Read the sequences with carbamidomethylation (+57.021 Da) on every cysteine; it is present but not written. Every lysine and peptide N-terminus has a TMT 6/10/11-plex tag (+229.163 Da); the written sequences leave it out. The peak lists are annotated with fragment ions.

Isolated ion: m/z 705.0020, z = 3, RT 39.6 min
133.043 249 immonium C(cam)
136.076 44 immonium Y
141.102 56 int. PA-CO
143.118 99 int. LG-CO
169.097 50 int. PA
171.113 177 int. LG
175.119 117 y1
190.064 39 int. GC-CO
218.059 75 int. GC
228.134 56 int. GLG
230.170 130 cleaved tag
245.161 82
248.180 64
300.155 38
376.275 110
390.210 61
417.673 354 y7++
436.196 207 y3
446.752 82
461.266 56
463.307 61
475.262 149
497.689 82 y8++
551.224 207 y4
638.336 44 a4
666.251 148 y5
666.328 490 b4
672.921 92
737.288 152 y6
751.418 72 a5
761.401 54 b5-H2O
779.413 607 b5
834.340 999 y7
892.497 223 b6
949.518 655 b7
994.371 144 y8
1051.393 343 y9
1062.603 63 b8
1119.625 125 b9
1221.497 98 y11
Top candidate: YGSEILGLGCPADDCTR
Conf.: 99%
Calculated monoisotopic mass: 2111.9819 Da
Mass error: +1.1 ppm
Explained intensity: 89%
Cleavages seen: 12 of 16

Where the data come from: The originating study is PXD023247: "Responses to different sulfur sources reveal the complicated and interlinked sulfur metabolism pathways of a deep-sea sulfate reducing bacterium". The material is from Oceanidesulfovibrio marinus. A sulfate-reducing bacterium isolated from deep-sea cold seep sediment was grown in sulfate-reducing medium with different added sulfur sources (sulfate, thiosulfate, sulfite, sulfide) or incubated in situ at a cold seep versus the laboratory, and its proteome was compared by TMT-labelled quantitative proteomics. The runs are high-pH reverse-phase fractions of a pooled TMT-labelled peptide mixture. The sample: run type: fraction series; strain: CS1; material: cells. Protease for the digest: trypsin. Setup: Q Exactive Plus, HCD.